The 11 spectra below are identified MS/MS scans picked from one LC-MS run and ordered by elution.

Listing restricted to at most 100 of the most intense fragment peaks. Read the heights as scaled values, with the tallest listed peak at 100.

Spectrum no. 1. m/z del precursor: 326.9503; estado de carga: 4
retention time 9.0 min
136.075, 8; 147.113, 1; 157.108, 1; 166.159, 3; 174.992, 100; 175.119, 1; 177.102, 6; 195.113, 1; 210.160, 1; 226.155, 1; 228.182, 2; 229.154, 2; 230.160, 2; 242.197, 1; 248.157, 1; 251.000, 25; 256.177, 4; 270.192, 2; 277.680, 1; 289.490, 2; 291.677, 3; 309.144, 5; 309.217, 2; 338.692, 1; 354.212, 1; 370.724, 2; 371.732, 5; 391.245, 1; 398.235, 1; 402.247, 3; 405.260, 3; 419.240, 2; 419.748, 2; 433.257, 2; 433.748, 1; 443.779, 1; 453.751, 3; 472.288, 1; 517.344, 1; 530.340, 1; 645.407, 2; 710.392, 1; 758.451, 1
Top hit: RVYKEVKNRL 90%
Theoretical neutral mass: 1303.7725 Da | Matched intensity: 13% | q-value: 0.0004 | Measured neutral mass: 1303.772 Da | Residues whose order the peaks leave open: R1-V2, N8-L10
Identified fragments:
immonium Y 136.075
b_2 256.177
y_3 402.247
y_2-H2O 270.192
a_2 228.182
y_6-H2O(2+) 370.724
b_3 419.240
y_4 530.340
a_3 391.245
y_7(2+) 443.779
b_5(2+) 338.692
y_6 758.451

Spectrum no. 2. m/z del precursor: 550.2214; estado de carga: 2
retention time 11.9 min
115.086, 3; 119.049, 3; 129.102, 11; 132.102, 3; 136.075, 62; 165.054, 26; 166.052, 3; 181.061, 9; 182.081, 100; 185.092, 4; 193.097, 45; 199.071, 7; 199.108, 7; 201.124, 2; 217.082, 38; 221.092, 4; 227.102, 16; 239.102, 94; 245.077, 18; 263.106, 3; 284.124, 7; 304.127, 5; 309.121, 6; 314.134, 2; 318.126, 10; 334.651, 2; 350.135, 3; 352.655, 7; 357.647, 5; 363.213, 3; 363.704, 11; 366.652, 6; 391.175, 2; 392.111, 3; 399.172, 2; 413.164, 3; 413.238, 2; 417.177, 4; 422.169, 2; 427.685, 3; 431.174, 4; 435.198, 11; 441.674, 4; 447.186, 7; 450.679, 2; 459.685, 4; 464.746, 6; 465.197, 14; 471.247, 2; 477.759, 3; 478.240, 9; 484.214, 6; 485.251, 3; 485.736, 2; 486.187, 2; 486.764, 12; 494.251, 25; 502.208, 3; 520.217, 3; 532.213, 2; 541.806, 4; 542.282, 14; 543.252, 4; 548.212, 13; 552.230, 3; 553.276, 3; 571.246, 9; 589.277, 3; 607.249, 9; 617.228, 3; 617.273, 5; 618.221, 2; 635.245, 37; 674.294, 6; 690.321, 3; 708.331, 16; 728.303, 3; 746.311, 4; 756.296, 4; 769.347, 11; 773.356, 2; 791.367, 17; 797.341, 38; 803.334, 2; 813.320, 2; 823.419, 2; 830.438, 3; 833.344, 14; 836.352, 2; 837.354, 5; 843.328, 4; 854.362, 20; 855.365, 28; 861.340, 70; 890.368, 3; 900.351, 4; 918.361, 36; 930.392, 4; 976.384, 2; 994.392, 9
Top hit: DEM(ox)RSPEGY 99%
Theoretical neutral mass: 1098.4288 Da | Matched intensity: 69% | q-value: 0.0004 | Measured neutral mass: 1098.428 Da | Residues whose order the peaks leave open: D1-E2
Identified fragments:
y_1 182.081
y_2 239.102
b_7 861.340
immonium Y 136.075
b_7-CH4SO 797.341
a_2 217.082
b_5 635.245
b_8 918.361
y_7 855.365
b_8-CH4SO 854.362
b_2 245.077
y_7-CH4SO 791.367
int PE 227.102
y_6 708.331
a_7 833.344
y_4 465.197
b_4 548.212
b_5(2+) 318.126
a_5 607.249
b_5-CH4SO 571.246
y_4-H2O 447.186
int PE-CO 199.108
int PEG 284.124
b_6(2+) 366.652
b_4-CH4SO 484.214
b_5-H2O(2+) 309.121
y_7-H2O 837.354
b_6-H2O(2+) 357.647
b_7(2+) 431.174
b_7-H2O 843.328
b_8(2+) 459.685
b_8-H2O 900.351
int SP 185.092
y_2-H2O 221.092
a_8 890.368
y_5 552.230
y_6-H2O 690.321
b_3 392.111
a_4 520.217
y_3-H2O 350.135
b_8-H2O(2+) 450.679
b_5-NH3 618.221
int SPE 314.134
int M(ox)RS 391.175
b_7-H2O(2+) 422.169

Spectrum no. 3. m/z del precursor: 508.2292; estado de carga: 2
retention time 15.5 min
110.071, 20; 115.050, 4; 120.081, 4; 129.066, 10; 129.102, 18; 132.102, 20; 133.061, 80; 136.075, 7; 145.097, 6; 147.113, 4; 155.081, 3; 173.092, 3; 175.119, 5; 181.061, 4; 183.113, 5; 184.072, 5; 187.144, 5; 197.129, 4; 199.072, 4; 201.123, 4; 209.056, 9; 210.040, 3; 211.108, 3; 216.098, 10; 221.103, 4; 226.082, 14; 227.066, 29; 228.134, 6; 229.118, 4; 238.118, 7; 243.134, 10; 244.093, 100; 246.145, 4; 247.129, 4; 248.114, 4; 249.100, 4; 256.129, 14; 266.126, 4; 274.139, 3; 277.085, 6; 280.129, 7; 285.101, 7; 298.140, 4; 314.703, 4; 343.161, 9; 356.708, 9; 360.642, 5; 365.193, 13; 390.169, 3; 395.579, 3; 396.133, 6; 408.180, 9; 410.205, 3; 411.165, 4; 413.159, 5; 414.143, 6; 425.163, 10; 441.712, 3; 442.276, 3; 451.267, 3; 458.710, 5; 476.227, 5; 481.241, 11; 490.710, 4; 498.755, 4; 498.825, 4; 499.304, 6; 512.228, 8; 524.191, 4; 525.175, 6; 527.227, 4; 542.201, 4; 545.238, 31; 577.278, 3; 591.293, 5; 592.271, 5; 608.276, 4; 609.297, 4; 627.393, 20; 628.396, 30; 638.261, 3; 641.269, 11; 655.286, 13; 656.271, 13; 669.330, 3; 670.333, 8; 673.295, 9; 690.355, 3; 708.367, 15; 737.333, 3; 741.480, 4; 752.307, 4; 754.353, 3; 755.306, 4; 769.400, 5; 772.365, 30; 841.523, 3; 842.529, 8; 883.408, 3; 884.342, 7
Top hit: DQVQHM(ox)EL 99%
Theoretical neutral mass: 1014.4440 Da | Matched intensity: 46% | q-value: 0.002 | Measured neutral mass: 1014.444 Da | Residues whose order the peaks leave open: D1-Q2
Identified fragments:
b_2 244.093
y_4 545.238
y_6 772.365
b_2-NH3 227.066
immonium H 110.071
y_1 132.102
y_6-CH4SO 708.367
b_2-H2O 226.082
y_5-H2O 655.286
int VQH 365.193
y_5-NH3 656.271
y_4-CH4SO 481.241
a_2 216.098
y_2-H2O 243.134
y_3 408.180
b_3 343.161
y_5 673.295
int VQHM(ox) 512.228
int HM(ox)E-H2O 396.133
int HM(ox)E 414.143
int QHM(ox) 413.159
p-CH4SO(2+) 476.227
b_5 608.276
int QHM(ox)E 542.201
y_4-H2O 527.227
y_5-CH4SO 609.297
b_6 755.306
y_3-H2O 390.169
y_7-H2O(2+) 441.712
y_6-H2O 754.353

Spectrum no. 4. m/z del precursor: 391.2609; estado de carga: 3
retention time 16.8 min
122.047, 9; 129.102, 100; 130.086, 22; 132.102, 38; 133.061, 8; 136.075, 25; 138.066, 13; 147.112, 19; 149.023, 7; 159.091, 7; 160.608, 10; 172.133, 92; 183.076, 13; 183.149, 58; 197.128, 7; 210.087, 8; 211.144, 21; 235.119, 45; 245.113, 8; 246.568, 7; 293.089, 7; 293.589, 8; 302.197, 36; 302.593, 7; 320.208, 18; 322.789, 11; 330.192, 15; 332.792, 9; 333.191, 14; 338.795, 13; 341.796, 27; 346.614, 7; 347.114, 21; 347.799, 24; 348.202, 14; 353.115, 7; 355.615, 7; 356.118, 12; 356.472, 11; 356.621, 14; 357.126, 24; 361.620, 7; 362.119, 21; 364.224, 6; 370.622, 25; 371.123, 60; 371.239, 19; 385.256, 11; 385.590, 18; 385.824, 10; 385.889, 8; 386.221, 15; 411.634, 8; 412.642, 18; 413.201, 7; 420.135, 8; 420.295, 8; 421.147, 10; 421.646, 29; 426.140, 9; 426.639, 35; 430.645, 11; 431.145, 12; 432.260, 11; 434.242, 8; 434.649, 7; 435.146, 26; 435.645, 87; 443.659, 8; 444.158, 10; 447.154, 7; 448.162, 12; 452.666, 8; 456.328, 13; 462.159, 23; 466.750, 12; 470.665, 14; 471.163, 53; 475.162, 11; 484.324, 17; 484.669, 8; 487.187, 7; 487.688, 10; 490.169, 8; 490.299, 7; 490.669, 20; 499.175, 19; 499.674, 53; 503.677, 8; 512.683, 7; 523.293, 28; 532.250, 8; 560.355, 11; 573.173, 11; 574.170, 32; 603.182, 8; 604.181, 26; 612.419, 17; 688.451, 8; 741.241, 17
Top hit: RTLLKKVWK 90%
Theoretical neutral mass: 1170.7601 Da | Matched intensity: 15% | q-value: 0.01 | Measured neutral mass: 1170.761 Da | Residues whose order the peaks leave open: R1-L3
Identified fragments:
y_1-H2O 129.102
y_1-NH3 130.086
y_1 147.112
b_3 371.239
b_4 484.324
b_5 612.419
y_2 333.191
a_4 456.328
p-H2O(3+) 385.256
y_3 432.260
y_4 560.355
b_7(2+) 420.295
y_5 688.451
immonium W 159.091

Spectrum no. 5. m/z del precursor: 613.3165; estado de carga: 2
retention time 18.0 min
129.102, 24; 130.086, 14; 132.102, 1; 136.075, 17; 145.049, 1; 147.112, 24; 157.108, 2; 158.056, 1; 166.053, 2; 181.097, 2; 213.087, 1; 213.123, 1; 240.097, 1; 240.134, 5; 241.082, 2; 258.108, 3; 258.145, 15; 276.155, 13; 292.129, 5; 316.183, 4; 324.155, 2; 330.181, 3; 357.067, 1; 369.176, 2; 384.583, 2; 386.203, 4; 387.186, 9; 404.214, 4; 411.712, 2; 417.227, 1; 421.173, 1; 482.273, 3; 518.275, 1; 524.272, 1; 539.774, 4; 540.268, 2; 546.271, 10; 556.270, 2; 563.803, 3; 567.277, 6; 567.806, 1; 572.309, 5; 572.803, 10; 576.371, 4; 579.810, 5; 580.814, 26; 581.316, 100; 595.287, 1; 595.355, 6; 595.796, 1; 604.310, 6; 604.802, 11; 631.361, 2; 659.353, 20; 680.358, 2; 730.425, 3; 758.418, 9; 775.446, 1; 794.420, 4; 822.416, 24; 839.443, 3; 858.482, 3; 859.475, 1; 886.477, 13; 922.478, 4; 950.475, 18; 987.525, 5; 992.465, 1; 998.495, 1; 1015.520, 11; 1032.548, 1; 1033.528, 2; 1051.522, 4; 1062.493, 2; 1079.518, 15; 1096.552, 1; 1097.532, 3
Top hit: RLM(ox)EIYQEK 99%
Theoretical neutral mass: 1224.6173 Da | Matched intensity: 77% | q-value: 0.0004 | Measured neutral mass: 1224.618 Da | Residues whose order the peaks leave open: R1-M3
Identified fragments:
p-CH4SO(2+) 581.316
y_1-H2O 129.102
y_1 147.112
b_6 822.416
b_5 659.353
b_7 950.475
immonium Y 136.075
y_2-H2O 258.145
b_8 1079.518
y_1-NH3 130.086
y_2 276.155
b_7-CH4SO 886.477
p-NH3(2+) 604.802
b_8-CH4SO 1015.520
b_4 546.271
b_6-CH4SO 758.418
y_3-NH3 387.186
b_5-CH4SO 595.355
y_4 567.277
p-H2O(2+) 604.310
int YQ 292.129
a_6 794.420
y_3-H2O 386.203
a_8 1051.522
y_3 404.214
a_7 922.478
b_5(2+) 330.181
int QE 258.108
b_4-CH4SO 482.273
b_6(2+) 411.712
y_5 680.358
a_5 631.361
b_8(2+) 540.268
b_8-NH3 1062.493
b_3 417.227
int QE-H2O 240.097
int YQE 421.173
a_4 518.275

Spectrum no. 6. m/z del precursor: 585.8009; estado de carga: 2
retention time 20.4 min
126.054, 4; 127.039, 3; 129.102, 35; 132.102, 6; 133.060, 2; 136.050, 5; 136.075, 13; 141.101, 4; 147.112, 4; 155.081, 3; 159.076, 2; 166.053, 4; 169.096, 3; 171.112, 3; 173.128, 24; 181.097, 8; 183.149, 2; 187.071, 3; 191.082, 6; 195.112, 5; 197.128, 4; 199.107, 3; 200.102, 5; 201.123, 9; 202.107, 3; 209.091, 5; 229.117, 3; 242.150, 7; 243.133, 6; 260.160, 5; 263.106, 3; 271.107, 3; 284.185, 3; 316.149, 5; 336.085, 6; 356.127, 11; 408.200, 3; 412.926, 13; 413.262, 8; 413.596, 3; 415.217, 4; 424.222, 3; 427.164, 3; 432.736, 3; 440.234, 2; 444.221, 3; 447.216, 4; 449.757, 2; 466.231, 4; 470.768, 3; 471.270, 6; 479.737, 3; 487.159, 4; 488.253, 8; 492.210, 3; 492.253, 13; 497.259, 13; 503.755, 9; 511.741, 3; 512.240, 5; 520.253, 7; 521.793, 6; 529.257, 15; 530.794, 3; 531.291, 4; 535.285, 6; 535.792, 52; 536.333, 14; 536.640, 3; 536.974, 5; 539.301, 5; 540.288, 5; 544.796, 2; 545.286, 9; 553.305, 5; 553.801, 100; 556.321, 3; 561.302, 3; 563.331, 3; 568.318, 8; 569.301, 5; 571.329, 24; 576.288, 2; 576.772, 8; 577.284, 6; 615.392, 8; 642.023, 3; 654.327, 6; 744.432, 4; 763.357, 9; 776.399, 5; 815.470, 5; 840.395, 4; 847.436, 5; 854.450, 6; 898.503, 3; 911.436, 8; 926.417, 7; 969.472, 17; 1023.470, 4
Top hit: (pyro)-QPM(ox)AERKAQL 90%
Theoretical neutral mass: 1169.5863 Da | Matched intensity: 30% | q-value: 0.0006 | Measured neutral mass: 1169.587 Da | Residues whose order the peaks leave open: Q1-P2, R6-K7
Identified fragments:
p-CH4SO(2+) 553.801
b_3 356.127
y_5 615.392
a_2 181.097
b_8 911.436
y_2-H2O 242.150
b_9(2+) 520.253
y_1 132.102
y_2-NH3 243.133
b_2-H2O 191.082
p-NH3(2+) 577.284
b_2 209.091
b_7-CH4SO 776.399
y_2 260.160
b_8-CH4SO 847.436
y_7 815.470
b_8-H2O(2+) 447.216
b_7 840.395
y_6 744.432
b_4 427.164
b_9-NH3(2+) 511.741
y_8-CH4SO 898.503
b_5-CH4SO 492.210

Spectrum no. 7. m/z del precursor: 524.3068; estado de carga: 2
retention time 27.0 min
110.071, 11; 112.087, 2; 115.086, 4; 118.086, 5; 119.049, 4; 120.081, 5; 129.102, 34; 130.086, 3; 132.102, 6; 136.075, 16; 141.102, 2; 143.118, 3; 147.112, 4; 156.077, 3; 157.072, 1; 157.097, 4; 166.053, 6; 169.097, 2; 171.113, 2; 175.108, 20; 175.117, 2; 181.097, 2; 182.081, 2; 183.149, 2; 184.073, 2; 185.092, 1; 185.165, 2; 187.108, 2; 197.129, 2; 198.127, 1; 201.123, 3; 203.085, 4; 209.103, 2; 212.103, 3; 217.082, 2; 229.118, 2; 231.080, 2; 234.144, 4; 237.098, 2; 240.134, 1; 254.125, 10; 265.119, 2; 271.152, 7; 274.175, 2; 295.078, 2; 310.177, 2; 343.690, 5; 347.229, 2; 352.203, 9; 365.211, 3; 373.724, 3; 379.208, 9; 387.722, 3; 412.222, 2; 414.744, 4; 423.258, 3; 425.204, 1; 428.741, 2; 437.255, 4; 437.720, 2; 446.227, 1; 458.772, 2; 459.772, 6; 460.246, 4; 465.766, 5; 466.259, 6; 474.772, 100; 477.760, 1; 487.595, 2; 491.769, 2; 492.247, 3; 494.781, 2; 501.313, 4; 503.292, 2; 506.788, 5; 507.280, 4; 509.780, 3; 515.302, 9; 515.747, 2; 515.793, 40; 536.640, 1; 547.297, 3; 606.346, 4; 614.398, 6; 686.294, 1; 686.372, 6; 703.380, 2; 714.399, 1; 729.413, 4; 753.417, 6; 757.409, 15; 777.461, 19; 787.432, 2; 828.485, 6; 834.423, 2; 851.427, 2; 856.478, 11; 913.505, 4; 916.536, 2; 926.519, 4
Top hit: NRYIRAVGV 99%
Theoretical neutral mass: 1046.5985 Da | Matched intensity: 40% | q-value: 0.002 | Measured neutral mass: 1046.599 Da | Residues whose order the peaks leave open: N1-R2
Identified fragments:
p-NH3(2+) 515.793
y_2 175.108
y_7 777.461
immonium Y 136.075
b_6-NH3 757.409
b_7-NH3 856.478
b_2-NH3 254.125
b_6-NH3(2+) 379.208
p-H2O(2+) 515.302
b_5(2+) 352.203
b_2 271.152
b_5-NH3 686.372
y_6 614.398
b_5-NH3(2+) 343.690
b_8(2+) 465.766
y_1 118.086
y_2-H2O 157.097
y_5 501.313
b_7(2+) 437.255
b_8-NH3 913.505
b_6(2+) 387.722
b_4 547.297
y_8-NH3 916.536
y_3 274.175
y_8-NH3(2+) 458.772
b_7-NH3(2+) 428.741
immonium R-NH3 112.087

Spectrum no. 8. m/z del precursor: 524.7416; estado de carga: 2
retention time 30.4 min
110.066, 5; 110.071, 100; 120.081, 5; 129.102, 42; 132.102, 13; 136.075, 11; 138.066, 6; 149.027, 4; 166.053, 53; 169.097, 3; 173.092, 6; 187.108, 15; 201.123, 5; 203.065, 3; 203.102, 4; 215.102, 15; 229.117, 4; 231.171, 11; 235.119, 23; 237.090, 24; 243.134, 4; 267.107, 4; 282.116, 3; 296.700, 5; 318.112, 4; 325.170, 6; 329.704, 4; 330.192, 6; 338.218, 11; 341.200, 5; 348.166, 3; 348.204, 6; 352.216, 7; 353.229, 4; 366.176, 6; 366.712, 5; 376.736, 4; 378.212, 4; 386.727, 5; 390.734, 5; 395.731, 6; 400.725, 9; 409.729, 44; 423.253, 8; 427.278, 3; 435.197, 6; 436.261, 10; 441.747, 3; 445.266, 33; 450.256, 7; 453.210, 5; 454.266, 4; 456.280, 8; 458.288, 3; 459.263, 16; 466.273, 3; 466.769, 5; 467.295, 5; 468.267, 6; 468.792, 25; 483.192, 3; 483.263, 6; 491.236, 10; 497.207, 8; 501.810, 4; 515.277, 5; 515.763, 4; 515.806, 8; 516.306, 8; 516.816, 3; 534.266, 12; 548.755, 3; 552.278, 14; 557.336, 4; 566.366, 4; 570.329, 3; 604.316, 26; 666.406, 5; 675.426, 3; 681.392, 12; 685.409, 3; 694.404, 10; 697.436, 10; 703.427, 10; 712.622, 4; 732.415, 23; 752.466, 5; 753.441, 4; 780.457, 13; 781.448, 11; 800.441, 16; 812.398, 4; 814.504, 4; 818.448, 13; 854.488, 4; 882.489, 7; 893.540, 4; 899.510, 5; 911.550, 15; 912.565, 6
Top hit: HEVSVPYAM(ox) 99%
Theoretical neutral mass: 1047.4695 Da | Matched intensity: 27% | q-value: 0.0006 | Measured neutral mass: 1047.469 Da | Residues whose order the peaks leave open: H1-E2
Identified fragments:
immonium H 110.071
y_1 166.053
y_2 237.090
b_5 552.278
b_5-H2O 534.266
immonium Y 136.075
y_4 497.207
b_6(2+) 325.170
b_3 366.176
y_2-CH4SO 173.092
b_4-H2O 435.197
b_4 453.210
b_2 267.107
b_7 812.398
b_3-H2O 348.166
Probable second peptide in the scan: HPIKQVDVL, 2+, precursor 524.81. Ions: y_1 132.102, y_2 231.171, b_2 235.119, b_3 348.204, y_4 445.266, b_6 703.427, y_7 814.504, b_7 818.448, y_8 911.550

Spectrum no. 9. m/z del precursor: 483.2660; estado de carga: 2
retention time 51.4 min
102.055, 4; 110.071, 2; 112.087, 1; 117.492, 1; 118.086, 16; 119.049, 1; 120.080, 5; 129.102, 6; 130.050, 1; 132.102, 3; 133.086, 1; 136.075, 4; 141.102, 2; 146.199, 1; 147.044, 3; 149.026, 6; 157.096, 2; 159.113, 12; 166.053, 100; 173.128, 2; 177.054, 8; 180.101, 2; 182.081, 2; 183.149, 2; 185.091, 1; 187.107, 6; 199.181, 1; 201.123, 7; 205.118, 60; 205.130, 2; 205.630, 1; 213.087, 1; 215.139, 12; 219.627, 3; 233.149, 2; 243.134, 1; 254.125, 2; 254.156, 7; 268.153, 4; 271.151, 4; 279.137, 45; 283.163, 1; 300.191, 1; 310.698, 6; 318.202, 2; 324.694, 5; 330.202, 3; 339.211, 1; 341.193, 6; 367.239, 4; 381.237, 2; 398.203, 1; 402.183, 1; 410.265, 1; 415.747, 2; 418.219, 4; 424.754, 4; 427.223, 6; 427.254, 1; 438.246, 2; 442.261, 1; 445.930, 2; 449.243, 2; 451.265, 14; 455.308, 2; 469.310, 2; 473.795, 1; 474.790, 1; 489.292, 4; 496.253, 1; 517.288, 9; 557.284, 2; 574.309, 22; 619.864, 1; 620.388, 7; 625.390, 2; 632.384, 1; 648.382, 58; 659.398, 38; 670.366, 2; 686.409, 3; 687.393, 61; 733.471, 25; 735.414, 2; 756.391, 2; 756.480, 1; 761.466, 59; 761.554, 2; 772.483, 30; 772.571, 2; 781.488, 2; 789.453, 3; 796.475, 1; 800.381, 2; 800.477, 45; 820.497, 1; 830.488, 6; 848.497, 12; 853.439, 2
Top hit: NRFVGILM(ox) 99%
Theoretical neutral mass: 964.5164 Da | Matched intensity: 48% | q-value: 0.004 | Measured neutral mass: 964.517 Da | Residues whose order the peaks leave open: N1-R2
Identified fragments:
y_1 166.053
b_6 687.393
y_2 279.137
b_7 800.477
a_6 659.398
a_7 772.483
b_5 574.309
p-CH4SO(2+) 451.265
y_2-CH4SO 215.139
b_4 517.288
immonium F 120.080
b_2 271.151
a_4 489.292
y_1-CH4SO 102.055
b_3 418.219
b_2-NH3 254.125
b_6-NH3 670.366
y_4 449.243
b_5-NH3 557.284
immonium R-NH3 112.087

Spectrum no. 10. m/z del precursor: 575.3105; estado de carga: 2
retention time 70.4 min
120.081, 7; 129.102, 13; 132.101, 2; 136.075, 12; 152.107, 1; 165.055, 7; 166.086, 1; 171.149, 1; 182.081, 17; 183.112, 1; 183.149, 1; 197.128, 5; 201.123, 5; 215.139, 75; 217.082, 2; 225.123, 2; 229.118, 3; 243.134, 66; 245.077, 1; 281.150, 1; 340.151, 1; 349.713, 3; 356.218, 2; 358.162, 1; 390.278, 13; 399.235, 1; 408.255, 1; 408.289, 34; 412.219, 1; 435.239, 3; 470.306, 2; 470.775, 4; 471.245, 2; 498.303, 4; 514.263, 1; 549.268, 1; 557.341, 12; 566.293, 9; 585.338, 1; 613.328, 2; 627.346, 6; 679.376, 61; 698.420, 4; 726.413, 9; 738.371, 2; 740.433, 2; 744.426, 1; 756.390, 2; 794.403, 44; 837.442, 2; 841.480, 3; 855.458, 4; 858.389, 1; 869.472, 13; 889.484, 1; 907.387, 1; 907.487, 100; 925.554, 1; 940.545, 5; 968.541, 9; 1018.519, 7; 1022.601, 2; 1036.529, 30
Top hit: LELDIREVY 99%
Theoretical neutral mass: 1148.6077 Da | Matched intensity: 76% | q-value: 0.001 | Measured neutral mass: 1148.606 Da | Residues whose order the peaks leave open: none
Identified fragments:
y_7 907.487
a_2 215.139
b_2 243.134
y_5 679.376
y_6 794.403
y_8 1036.529
y_1 182.081
b_7 869.472
immonium Y 136.075
y_4 566.293
b_8 968.541
y_8-H2O 1018.519
int LD-CO 201.123
a_8 940.545
int LDIR 498.303
b_7(2+) 435.239
int LD 229.118
a_7 841.480
b_4 471.245
b_3 356.218
b_2-H2O 225.123
b_6 740.433
int DIRE 514.263
int ELD 358.162
int IRE 399.235
y_2 281.150
y_4-NH3 549.268
y_7-H2O 889.484
int ELD-H2O 340.151

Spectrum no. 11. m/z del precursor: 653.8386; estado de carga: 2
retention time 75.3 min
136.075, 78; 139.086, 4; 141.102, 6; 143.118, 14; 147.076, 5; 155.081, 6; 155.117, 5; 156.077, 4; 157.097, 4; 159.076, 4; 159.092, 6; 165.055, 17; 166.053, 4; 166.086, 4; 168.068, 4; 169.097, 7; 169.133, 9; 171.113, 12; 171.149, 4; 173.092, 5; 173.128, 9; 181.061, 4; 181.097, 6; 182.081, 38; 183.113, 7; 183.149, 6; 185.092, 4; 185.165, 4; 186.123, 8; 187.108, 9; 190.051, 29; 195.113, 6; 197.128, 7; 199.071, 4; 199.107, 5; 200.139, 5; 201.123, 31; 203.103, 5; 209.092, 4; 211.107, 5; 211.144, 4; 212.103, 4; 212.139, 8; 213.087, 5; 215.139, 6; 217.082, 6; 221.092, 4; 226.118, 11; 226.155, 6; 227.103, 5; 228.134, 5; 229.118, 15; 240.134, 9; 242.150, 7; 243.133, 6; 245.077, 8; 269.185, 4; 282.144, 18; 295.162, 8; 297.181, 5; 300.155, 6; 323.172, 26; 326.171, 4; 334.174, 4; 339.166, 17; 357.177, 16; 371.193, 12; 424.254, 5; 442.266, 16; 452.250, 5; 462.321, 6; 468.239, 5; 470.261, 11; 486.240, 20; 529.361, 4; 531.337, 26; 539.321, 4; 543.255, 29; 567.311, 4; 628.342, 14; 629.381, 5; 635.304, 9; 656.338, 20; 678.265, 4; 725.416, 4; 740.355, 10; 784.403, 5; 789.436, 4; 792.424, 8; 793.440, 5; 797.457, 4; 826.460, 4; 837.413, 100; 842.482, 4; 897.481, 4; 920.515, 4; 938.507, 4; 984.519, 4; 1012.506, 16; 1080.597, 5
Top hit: EVAGLPPQYGLY 99%
Theoretical neutral mass: 1305.6605 Da | Matched intensity: 50% | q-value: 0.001 | Measured neutral mass: 1305.663 Da | Residues whose order the peaks leave open: E1-V2, P7-Q8, Y9-G10
Identified fragments:
y_7 837.413
immonium Y 136.075
y_1 182.081
a_2 201.123
int PPQYG 543.255
int PPQ 323.172
int PPQYGL 656.338
b_3-H2O 282.144
b_4-H2O 339.166
a_5 442.266
b_10 1012.506
b_4 357.177
b_2 229.118
b_5 470.261
y_6 740.355
y_2 295.162
b_8 792.424
int AGL 242.150
b_3 300.155
b_2-H2O 211.107
int VAG 228.134
b_5-H2O 452.250
b_6 567.311
a_10 984.519
a_6 539.321
y_3-H2O 334.174

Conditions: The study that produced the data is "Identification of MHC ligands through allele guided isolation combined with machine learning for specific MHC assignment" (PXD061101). The sample was sourced from Homo sapiens. The study tests how the acetonitrile concentration used to elute MHC class I ligands from C18 cartridges changes which ligands are recovered, including modified peptides and allele-specific ligands. Immunoprecipitated MHC eluates from one cell line lysate were split and eluted with 5%, 20%, 35%, 50% acetonitrile or a sequential mix. The data also support a new MHC class I ligand prediction algorithm. Conditions of this sample: strain: LP-1; material: cell line MHC class I immunopeptides; extract: sequential acetonitrile elution (mix). The peptides went into the measurement without being digested by a protease. The mass spectrometer used was Q Exactive, with HCD as the fragmentation method.